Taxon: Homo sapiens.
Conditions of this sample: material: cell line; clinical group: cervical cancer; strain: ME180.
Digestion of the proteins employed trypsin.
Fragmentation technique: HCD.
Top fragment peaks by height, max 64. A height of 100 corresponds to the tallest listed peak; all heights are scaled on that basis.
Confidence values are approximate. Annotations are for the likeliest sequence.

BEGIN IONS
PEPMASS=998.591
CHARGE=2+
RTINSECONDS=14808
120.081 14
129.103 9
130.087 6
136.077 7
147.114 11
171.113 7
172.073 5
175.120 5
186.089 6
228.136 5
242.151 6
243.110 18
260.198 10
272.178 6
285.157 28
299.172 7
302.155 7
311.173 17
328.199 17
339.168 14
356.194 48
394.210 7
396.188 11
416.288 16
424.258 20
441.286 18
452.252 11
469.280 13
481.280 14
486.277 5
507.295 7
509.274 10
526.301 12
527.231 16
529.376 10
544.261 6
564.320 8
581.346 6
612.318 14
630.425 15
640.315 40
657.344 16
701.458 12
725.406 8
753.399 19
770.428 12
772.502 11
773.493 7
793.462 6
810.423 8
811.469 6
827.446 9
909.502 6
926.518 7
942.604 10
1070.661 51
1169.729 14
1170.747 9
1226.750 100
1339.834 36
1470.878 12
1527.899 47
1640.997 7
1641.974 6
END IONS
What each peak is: y1 +K 147.114, y2 +L 260.198, y4 +GV 416.288, y5 +L 529.376, y6 +T 630.425, y7 +A 701.458, y8 +A 772.502, y10 +GL 942.604, y12 +AG 1070.661, y13 +V 1169.729, y14 +G 1226.750, y15 +I 1339.834, y16 +M 1470.878, y17 +G 1527.899, y18 +L 1640.997, b2 +LG 171.113, b3 +N 285.157, b4 +A 356.194, b5 +L 469.280, b6 +G 526.301, b7 +M 657.344, b8 +I 770.428, b9 +G 827.446, b10 +V 926.518, y1-H2O 129.103, y1-NH3 130.087, b4-NH3 339.168, b5-NH3 452.252, b6-NH3 509.274, b7-NH3 640.315, b8-NH3 753.399, b9-NH3 810.423, a4 328.199, a5 441.286, GN internal 172.073, NA internal 186.089, GVA internal 228.136, ALG internal 242.151, GNA internal 243.110, NAL internal 299.172, LGM internal 302.155
Rank 1: LGNALGMIGVAGGLAATLGVLK, probability 0.99
Modified residues: none; Theoretical neutral mass: 1995.1551 Da; Intensity explained: 77%; Bond coverage: 17 of 21; From protein: NAD(P) transhydrogenase, mitochondrial (NNT, Q13423); Residues: 646-667; Taxon: Homo sapiens